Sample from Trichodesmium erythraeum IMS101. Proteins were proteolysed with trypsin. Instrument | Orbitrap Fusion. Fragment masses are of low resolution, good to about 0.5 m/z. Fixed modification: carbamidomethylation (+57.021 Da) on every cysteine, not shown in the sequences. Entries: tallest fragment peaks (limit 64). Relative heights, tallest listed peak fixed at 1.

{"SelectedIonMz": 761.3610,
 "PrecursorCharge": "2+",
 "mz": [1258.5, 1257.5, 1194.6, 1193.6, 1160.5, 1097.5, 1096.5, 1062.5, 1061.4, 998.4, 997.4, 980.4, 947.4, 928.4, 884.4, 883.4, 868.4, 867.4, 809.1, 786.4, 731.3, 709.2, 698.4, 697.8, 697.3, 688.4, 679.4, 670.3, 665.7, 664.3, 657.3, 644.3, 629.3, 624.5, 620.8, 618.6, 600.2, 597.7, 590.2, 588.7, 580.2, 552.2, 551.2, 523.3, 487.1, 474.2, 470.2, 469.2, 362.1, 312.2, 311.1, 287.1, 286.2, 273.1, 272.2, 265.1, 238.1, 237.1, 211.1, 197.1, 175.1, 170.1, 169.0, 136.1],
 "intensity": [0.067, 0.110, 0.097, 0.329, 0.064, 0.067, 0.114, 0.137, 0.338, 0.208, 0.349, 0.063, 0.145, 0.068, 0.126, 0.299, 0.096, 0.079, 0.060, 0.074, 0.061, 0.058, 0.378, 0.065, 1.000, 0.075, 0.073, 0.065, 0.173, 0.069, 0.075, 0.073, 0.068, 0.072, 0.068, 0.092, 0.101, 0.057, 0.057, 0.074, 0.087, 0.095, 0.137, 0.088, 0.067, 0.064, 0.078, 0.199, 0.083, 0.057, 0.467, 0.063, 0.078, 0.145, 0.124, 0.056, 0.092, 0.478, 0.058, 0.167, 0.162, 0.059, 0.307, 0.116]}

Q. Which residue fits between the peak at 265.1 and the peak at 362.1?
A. Here the gap is 97.0, a match for proline (P) with its residue mass of 97.1.

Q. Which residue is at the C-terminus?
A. Arginine, written R.

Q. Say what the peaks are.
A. 175.1 (y(1)); 551.2 (y(5)); 664.3 (y(6)); 947.4 (y(8)); 474.2 (y(8) 2+); 1061.4 (y(9)); 1160.5 (y(10)); 1257.5 (y(11)); 629.3 (y(11) 2+); 265.1 (b(2)); 362.1 (b(3)); 272.2 (y(2)-H2O); 273.1 (y(2)-NH3); 237.1 (a(2)); 136.1 (immonium Y); 1062.5 (y(9) M+1); 1258.5 (y(11) M+1)

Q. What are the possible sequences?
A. TYPVNWPIGM[+15.9949]GDR (prob. 0.99)